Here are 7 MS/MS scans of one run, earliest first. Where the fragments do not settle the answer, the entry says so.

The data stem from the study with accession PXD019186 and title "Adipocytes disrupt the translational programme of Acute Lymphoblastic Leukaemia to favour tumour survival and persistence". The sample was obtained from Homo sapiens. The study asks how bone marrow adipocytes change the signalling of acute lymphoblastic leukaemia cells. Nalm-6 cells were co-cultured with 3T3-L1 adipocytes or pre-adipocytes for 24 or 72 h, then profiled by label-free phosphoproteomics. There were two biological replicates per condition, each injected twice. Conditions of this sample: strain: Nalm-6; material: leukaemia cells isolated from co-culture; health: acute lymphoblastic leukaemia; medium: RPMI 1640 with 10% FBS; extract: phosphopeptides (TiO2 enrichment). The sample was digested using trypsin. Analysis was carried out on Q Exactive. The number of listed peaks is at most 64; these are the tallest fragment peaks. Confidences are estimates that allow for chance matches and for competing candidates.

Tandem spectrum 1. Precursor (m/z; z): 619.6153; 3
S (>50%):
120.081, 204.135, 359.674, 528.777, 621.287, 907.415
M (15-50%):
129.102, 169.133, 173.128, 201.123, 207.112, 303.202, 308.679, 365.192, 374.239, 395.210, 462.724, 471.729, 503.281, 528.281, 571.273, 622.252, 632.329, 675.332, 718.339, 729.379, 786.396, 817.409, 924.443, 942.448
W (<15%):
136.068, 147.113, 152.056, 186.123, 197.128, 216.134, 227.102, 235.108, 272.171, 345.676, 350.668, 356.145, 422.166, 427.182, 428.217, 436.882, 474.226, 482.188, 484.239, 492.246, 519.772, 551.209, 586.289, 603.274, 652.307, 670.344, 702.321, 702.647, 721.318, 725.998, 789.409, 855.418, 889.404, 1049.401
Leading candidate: FSKEEPVSS[+79.9663]GPEEAVGK, probability 90%; FSKEEPVS[+79.9663]SGPEEAVGK, probability 10%
PTMs: phosphorylation on S9
Explained intensity: 55%
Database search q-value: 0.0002
Taxon: Homo sapiens
Annotation (first sequence):
| m/z | ion |
|---|---|
| 359.674 | b6(2+) |
| 120.081 | immonium F |
| 204.135 | y2 |
| 621.287 | b5 |
| 365.192 | y7(2+) |
| 729.379 | y7 |
| 129.102 | y1-H2O |
| 942.448 | y10-H3PO4 |
| 471.729 | y10-H3PO4(2+) |
| 817.409 | b7 |
| 718.339 | b6 |
| 374.239 | y4 |
| 786.396 | y8 |
| 169.133 | internal PV-CO |
| 303.202 | y3 |
| 207.112 | a2 |
| 503.281 | y5 |
| 632.329 | y6 |
| 356.145 | internal EEP |
| 855.418 | y9-H3PO4 |
| 603.274 | b5-H2O |
| 427.182 | internal PEEA |
| 428.217 | y9-H3PO4(2+) |
| 186.123 | y2-H2O |
| 492.246 | b4 |
| 350.668 | b6-H2O(2+) |
| 147.113 | y1 |
| 484.239 | internal KEEP |
| 235.108 | b2 |
| 227.102 | internal EP |
| 197.128 | internal PV |
| 789.409 | a7 |
| 216.134 | internal SK |

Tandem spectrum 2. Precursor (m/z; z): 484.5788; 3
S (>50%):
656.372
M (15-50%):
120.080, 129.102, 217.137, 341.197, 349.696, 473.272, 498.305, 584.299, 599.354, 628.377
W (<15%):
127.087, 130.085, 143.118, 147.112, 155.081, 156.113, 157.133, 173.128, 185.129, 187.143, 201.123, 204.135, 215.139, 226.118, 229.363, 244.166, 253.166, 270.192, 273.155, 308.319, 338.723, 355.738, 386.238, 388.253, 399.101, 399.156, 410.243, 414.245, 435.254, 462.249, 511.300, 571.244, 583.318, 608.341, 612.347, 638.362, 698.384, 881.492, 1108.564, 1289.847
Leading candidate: LRLDTGPQSLS[+79.9663]GK, probability 95%
PTMs: phosphorylation on S11
Explained intensity: 62%
Taxon: Homo sapiens
Annotation:
| m/z | ion |
|---|---|
| 656.372 | b6 |
| 473.272 | y5-H3PO4 |
| 498.305 | b4 |
| 349.696 | y7-H3PO4(2+) |
| 129.102 | y1-H2O |
| 628.377 | a6 |
| 599.354 | b5 |
| 273.155 | y3-H3PO4 |
| 638.362 | b6-H2O |
| 201.123 | internal SL |
| 173.128 | internal SL-CO |
| 204.135 | y2 |
| 253.166 | b2-NH3 |
| 147.112 | y1 |
| 571.244 | y5 |
| 226.118 | internal PQ |
| 386.238 | y4-H3PO4 |
| 130.085 | y1-NH3 |
| 155.081 | internal GP |
| 698.384 | y7-H3PO4 |
| 881.492 | b8 |
| 270.192 | b2 |
| 127.087 | b2-NH3(2+) |

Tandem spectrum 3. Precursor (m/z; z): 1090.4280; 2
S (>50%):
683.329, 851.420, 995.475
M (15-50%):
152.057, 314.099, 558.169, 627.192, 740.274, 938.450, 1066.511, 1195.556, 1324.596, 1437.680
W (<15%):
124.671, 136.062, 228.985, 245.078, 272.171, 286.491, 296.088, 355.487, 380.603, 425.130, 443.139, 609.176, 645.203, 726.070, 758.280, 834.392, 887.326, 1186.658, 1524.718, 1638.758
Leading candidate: S[+79.9663]EDEDSLEEAGSPAPGPC[+57.0215]PR, probability 99%
PTMs: phosphorylation on S1 and carbamidomethylation on C18
Explained intensity: 83%
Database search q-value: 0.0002
Taxon: Homo sapiens
Annotation:
| m/z | ion |
|---|---|
| 683.329 | y6 |
| 851.420 | y8 |
| 995.475 | y10 |
| 1066.511 | y11 |
| 1324.596 | y13 |
| 1195.556 | y12 |
| 938.450 | y9 |
| 314.099 | b3-H3PO4 |
| 558.169 | b5-H3PO4 |
| 1437.680 | y14 |
| 443.139 | b4-H3PO4 |
| 1524.718 | y15 |
| 272.171 | y2 |
| 887.326 | b8-H3PO4 |
| 645.203 | b6-H3PO4 |
| 245.078 | internal ED |
| 758.280 | b7-H3PO4 |
| 834.392 | y8-NH3 |

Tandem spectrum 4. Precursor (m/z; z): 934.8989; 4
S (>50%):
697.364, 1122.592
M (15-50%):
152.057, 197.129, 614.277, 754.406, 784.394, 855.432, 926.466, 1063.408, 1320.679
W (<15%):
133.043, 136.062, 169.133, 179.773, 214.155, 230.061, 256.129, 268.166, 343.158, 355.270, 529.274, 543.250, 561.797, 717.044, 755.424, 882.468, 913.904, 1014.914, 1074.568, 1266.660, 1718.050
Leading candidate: SPASAEAPGDS[+79.9663]GERSEGEAMEIC[+57.0215]SEPVAASPAPAGER, probability 40%; SPASAEAPGDSGERS[+79.9663]EGEAMEIC[+57.0215]SEPVAASPAPAGER, probability 40%; SPASAEAPGDSGERSEGEAMEIC[+57.0215]S[+79.9663]EPVAASPAPAGER, probability 5%
Taxon: Homo sapiens
Annotation (first sequence):
| m/z | ion |
|---|---|
| 697.364 | y7 |
| 1122.592 | y12 |
| 855.432 | y9 |
| 926.466 | y10 |
| 784.394 | y8 |
| 614.277 | b7 |
| 197.129 | internal PV |
| 1063.408 | b21(2+) |
| 561.797 | y12(2+) |
| 169.133 | internal PV-CO |
| 529.274 | y5 |
| 256.129 | b3 |
| 268.166 | internal PVA |
| 133.043 | immonium C(cam) |
| 343.158 | b4 |

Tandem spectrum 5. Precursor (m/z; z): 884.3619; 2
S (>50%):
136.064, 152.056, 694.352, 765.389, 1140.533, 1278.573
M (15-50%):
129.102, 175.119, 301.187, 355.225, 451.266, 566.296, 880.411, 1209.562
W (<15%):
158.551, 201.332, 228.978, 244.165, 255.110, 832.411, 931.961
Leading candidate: GTNTSS[+79.9663]PYDAGADYLR, probability 90%
PTMs: phosphorylation on S6
Explained intensity: 48%
Taxon: Homo sapiens
Annotation:
| m/z | ion |
|---|---|
| 1140.533 | y10 |
| 765.389 | y7 |
| 694.352 | y6 |
| 880.411 | y8 |
| 566.296 | y4 |
| 451.266 | y3 |
| 1209.562 | y11-H3PO4 |
| 175.119 | y1 |
| 255.110 | b3-H2O |

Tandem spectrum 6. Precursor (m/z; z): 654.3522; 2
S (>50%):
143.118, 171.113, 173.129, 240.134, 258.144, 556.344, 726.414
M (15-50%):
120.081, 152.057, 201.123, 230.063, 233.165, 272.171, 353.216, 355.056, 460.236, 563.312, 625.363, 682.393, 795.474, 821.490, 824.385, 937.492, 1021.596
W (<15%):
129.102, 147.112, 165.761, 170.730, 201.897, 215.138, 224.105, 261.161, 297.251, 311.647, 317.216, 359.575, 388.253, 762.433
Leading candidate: AVSLLTS[+79.9663]PAAGIK, probability 95%
PTMs: phosphorylation on S7
Explained intensity: 67%
Taxon: Homo sapiens
Annotation:
| m/z | ion |
|---|---|
| 143.118 | a2 |
| 726.414 | y8-H3PO4 |
| 556.344 | y6 |
| 171.113 | b2 |
| 173.129 | internal SL-CO |
| 240.134 | b3-H2O |
| 258.144 | b3 |
| 201.123 | internal SL |
| 625.363 | y7-H3PO4 |
| 353.216 | b4-H2O |
| 460.236 | y9-H2O(2+) |
| 824.385 | y8 |
| 147.112 | y1 |
| 129.102 | y1-H2O |
| 317.216 | y3 |
| 215.138 | internal LT |
| 388.253 | y4 |

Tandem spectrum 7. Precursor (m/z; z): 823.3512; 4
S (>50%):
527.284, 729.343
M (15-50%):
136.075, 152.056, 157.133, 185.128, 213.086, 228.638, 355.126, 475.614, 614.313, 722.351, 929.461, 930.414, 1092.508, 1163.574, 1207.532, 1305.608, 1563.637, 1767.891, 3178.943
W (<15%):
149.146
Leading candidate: ALSEEMADTLEEGSAS[+79.9663]PTSPDYSLDSPGPEK, probability 20%; ALSEEMADTLEEGSASPTS[+79.9663]PDYSLDSPGPEK, probability 15%; ALS[+79.9663]EEMADTLEEGSASPTSPDYSLDSPGPEK, probability 5%; ALSEEMADTLEEGS[+79.9663]ASPTSPDYSLDSPGPEK, probability 5%
Annotation (first sequence):
| m/z | ion |
|---|---|
| 527.284 | y5 |
| 729.343 | y7 |
| 929.461 | y9 |
| 614.313 | y6 |
| 213.086 | internal PD |
| 1207.532 | y11 |
| 136.075 | immonium Y |
| 1092.508 | y10 |
| 185.128 | b2 |
| 157.133 | a2 |